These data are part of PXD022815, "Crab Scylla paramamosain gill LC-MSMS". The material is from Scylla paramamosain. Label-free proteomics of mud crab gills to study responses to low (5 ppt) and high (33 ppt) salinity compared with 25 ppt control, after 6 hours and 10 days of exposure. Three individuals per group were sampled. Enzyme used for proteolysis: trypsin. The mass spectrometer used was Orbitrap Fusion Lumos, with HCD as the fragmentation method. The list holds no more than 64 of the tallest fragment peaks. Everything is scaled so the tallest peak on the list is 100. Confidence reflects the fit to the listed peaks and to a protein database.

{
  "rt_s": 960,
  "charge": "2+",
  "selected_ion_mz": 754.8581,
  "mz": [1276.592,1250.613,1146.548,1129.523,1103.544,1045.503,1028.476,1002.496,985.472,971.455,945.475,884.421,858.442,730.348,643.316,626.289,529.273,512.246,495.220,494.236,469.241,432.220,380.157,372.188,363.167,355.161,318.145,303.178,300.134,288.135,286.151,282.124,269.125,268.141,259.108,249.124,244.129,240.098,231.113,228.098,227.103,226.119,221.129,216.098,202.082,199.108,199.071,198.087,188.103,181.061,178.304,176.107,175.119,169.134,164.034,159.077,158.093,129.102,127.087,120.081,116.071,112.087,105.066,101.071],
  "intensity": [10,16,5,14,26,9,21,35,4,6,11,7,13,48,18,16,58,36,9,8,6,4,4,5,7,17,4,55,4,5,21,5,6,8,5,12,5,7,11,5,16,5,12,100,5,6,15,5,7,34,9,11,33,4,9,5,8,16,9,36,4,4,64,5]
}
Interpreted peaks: none
Assignment: not identified